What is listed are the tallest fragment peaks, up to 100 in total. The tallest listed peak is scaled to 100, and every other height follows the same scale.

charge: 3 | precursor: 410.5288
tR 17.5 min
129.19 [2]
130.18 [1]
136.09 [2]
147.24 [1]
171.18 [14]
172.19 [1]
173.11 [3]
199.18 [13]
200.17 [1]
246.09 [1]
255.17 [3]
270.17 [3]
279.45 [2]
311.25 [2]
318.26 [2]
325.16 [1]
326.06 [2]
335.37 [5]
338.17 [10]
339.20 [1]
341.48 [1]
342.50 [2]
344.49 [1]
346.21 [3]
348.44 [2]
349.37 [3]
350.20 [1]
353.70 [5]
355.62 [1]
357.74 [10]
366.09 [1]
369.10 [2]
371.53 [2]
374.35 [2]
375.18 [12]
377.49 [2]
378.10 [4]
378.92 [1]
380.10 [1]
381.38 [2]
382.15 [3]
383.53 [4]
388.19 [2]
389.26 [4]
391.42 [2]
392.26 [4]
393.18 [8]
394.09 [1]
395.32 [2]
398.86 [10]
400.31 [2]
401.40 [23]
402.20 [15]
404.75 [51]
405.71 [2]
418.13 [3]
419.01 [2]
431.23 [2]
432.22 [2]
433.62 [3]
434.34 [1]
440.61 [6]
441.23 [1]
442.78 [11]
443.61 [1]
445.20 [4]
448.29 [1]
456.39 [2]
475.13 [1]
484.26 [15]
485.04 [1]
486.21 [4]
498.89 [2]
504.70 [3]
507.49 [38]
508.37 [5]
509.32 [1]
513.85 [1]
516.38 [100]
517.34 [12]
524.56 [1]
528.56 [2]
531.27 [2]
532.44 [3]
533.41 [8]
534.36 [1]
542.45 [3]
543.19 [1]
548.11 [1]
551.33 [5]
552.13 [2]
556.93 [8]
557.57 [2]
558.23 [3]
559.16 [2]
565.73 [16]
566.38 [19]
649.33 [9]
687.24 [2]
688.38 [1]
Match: VVM[Oxidation]SNHDFHK 95%
Modifications: oxidation on M3; Chemical formula: C53H80N16O16S; Calculated mass: 1228.5659 Da; Error: -1.1 ppm; Explained intensity: 44%; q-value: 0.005; Protein: 3-dehydroquinate dehydratase (aroD, Q8X5X7); Residues: 138-147; Protein's organism: Escherichia coli; Order taken from the database: S4-D7, F8-K10
Peak assignments:
- a2+, 171.18
- b2+, 199.18
- b3+, 346.21
- precursor-H2O+++, 404.75
- y3+, 431.23
- y7++, 442.78
- y8-H2O++, 507.49
- y8++, 516.38
- y9-H2O++, 556.93
- y9++, 565.73

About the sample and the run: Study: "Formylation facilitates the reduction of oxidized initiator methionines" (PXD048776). The sample was prepared from Escherichia coli. In vitro reduction of oxidized formylated substrate by MsrA or MsrB; peptides analysed on a 30 cm C18 nanoLC column with an Easy nLC-1200 coupled to an Orbitrap Fusion Lumos, positive mode, data-dependent acquisition with CID ion-trap MS2. Recorded for this sample: method: C18 nanoLC, Orbitrap Fusion Lumos, positive mode, DDA CID. Protease: trypsin. The fragmentation method was CID. Fragments were measured at unit resolution, so match them within 0.5 m/z.